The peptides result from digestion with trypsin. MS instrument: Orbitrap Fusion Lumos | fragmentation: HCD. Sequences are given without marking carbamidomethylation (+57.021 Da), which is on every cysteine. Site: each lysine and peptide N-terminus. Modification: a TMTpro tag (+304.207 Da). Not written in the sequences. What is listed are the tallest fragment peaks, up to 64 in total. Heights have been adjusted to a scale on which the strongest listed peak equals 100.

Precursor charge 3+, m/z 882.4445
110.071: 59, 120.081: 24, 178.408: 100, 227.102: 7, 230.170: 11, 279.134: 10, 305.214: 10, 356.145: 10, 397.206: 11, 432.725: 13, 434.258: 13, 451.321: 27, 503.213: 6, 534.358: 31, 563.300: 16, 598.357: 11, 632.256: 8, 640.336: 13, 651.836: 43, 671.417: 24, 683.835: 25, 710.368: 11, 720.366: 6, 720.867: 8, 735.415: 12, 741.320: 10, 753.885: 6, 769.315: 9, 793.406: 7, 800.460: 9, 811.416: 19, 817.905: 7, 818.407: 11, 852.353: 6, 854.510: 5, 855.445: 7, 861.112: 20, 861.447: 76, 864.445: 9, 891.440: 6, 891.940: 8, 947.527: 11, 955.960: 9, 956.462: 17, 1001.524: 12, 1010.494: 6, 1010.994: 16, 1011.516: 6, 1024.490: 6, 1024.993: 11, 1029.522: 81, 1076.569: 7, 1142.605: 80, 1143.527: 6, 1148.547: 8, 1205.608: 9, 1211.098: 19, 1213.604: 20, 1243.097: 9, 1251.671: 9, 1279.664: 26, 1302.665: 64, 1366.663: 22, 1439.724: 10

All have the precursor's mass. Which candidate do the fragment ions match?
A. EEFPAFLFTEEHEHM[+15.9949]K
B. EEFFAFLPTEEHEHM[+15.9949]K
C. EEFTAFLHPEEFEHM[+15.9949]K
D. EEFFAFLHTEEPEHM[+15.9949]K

C
The counts of b and y ions that match are 12 for A, 12 for B, 18 for C and 11 for D.

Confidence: very high
Assigned peaks: 110.07 = H immonium; 120.08 = F immonium; 227.10 = internal-PE; 305.21 = tag ion; 356.15 = internal-PEE; 434.26 = b1; 451.32 = y1; 503.21 = internal-PEEF; 534.36 = y2-CH4SO; 563.30 = b2; 598.36 = y2; 632.26 = internal-PEEFE; 640.34 = b8++; 651.84 = y8-CH4SO++; 671.42 = y3-CH4SO; 683.84 = y8++; 710.37 = b3; 735.42 = y3; 769.32 = internal-PEEFEH; 793.41 = b4-H2O; 800.46 = y4-CH4SO; 811.42 = b4; 817.91 = b11++; 818.41 = b11++ isotope; 861.11 = p-CH4SO+++; 891.44 = b12++; 891.94 = b12++ isotope; 947.53 = y5-CH4SO; 955.96 = b13++; 956.46 = b13++ isotope; 1001.52 = a6; 1011.52 = y5; 1024.49 = b14++; 1024.99 = b14++ isotope; 1029.52 = b6; 1076.57 = y6-CH4SO; 1142.61 = b7; 1205.61 = y7-CH4SO; 1251.67 = a8; 1279.66 = b8; 1302.67 = y8-CH4SO; 1366.66 = y8; 1439.72 = y9-CH4SO